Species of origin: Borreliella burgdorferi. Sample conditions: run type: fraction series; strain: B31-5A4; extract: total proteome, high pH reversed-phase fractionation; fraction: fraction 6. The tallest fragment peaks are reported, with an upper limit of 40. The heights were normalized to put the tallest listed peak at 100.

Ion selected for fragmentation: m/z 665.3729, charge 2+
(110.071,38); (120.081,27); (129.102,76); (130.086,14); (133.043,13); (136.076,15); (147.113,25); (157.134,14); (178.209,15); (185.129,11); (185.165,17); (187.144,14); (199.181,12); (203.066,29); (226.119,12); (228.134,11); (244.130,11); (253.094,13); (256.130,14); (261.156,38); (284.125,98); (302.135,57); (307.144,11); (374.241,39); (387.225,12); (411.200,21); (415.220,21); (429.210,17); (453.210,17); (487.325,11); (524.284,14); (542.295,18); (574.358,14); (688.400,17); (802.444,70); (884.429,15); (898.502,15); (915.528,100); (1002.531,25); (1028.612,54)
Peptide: N[Deamidated]SVILNNSILNK 0.99
Formula: C57H100N16O20 | Mass error: +1.0 ppm | Order not fixed by the main ion series: N1-S2
Fragment matches:
y_1-H2O 129.102
y_1-NH3 130.086
y_1 147.113
b_2 203.066
int(LN) 228.134
y_2-NH3 244.130
y_2 261.156
b_3-H2O 284.125
b_3 302.135
y_3 374.241
a_4 387.225
b_4 415.220
int(LNNS) 429.210
y_4 487.325
y_5 574.358
y_6 688.400
y_7 802.444
y_8-NH3 898.502
y_8 915.528
y_9 1028.612